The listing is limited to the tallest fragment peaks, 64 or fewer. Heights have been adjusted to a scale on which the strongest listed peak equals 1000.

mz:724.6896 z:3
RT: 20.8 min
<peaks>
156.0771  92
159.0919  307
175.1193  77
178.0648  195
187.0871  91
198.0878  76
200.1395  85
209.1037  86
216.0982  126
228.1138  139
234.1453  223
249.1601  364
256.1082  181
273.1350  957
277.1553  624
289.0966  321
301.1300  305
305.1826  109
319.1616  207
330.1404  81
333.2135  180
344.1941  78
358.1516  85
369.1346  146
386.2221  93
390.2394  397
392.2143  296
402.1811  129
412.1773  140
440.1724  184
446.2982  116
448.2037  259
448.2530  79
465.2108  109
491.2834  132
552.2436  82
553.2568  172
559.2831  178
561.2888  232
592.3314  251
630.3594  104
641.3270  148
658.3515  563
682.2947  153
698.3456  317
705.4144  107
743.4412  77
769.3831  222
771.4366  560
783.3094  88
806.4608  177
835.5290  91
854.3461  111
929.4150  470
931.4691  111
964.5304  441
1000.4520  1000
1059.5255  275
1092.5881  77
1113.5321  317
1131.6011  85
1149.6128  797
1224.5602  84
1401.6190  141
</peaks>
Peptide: KTNSQVIC[+57.0215]QIAC[+57.0215]AHIEGDK
P(correct): 99%
PTMs: carbamidomethylation on C8 and carbamidomethylation on C12; Molecular formula: C89H150N28O31S2; Monoisotopic mass: 2171.0463 Da; Explained intensity: 42%; Backbone bonds with an ion: 13 of 18; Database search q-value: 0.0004; Observed mass: 2171.047 Da; Order taken from the database: K1-N3, S4-Q5, G17-K19
Interpreted peaks:
319.1616 → y3 +GDK
448.2037 → y4 +E
561.2888 → y5 +I
698.3456 → y6 +H
769.3831 → y7 +A
929.4150 → y8 +C[+57.0215]
465.2108 → y8^2
1000.4520 → y9 +A
1113.5321 → y10 +I
1401.6190 → y12 +C[+57.0215]Q
344.1941 → b3 +KTN
559.2831 → b5 +SQ
658.3515 → b6 +V
771.4366 → b7 +I
386.2221 → b7^2
931.4691 → b8 +C[+57.0215]
1059.5255 → b9 +Q
1224.5602 → y11-17
641.3270 → b6-17
630.3594 → a6
743.4412 → a7
330.1404 → internal NSQ
369.1346 → internal C[+57.0215]AH
402.1811 → internal IC[+57.0215]Q
440.1724 → internal AC[+57.0215]AH

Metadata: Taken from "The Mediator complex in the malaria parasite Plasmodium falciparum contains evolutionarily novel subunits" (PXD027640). The material is from Plasmodium falciparum 3D7. The study asks whether Plasmodium falciparum has a Mediator complex. It identifies interaction partners of the conserved Mediator subunit PfMed31 by co-immunoprecipitation of HA-tagged PfMed31 from parasites, followed by mass spectrometry. Only one pull-down run is deposited. Conditions of this sample: strain: 3D7; genotype: PfMed31 HA-tagged; treatment: bait: PfMed31-HA. Proteolysis was carried out with trypsin. These spectra were measured on Q Exactive.